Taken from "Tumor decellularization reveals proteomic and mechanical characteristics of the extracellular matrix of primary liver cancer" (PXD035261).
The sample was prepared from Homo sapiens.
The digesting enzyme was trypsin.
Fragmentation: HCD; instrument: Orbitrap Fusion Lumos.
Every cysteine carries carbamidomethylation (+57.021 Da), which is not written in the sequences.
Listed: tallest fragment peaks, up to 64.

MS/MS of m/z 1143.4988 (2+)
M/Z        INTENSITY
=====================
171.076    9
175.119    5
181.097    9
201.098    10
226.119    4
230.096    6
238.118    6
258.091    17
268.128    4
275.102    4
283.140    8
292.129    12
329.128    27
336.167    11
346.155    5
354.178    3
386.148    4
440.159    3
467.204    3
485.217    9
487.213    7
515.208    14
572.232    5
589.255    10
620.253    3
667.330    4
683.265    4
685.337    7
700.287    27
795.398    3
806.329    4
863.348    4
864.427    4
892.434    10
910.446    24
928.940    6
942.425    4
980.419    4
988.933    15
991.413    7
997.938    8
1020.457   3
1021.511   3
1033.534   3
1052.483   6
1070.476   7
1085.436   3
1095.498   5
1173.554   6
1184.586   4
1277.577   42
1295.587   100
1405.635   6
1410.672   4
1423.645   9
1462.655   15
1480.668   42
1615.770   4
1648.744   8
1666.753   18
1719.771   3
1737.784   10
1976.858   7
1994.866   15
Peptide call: YQPCAWGQPQCPQSIM[Oxidation]YR
Confidence: almost certain
Could also be: n/a
Mods: oxidation on M16 | Molecular formula: C99H144N28O29S3 | Calculated mass: 2284.9816 Da | Error: +0.6 ppm | Bonds covered: 11 of 17 | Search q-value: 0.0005 | Protein match: EMILIN-1 (EMILIN1, Q9Y6C2) | Position in protein: 82-99 | Observed mass: 2284.983 Da | Order not fixed by the main ion series: Y1-Q2, P3-C4, P9-Q10, P12-Q13, S14-I15, M16-Y17
Fragment assignments: 175.119 y1 | 226.119 internal QP | 230.096 internal PC-28 | 258.091 internal PC | 275.102 b2-17 | 283.140 internal GQP | 292.129 b2 | 329.128 internal PCA | 354.178 internal QPQ | 386.148 internal QPC | 467.204 y3-18 | 485.217 y3 | 515.208 internal PCAW | 572.232 internal PCAWG | 620.253 b5 | 667.330 y5-18 | 685.337 y5 | 700.287 internal PCAWGQ | 806.329 b6 | 863.348 b7 | 892.434 y7-18 | 910.446 y7 | 988.933 y16-18(2+) | 991.413 b8 | 997.938 y16(2+) | 1070.476 y8 | 1277.577 y10-18 | 1295.587 y10 | 1405.635 y11-18 | 1423.645 y11 | 1462.655 y12-18 | 1480.668 y12 | 1648.744 y13-18 | 1666.753 y13 | 1719.771 y14-18 | 1737.784 y14 | 1976.858 y16-18 | 1994.866 y16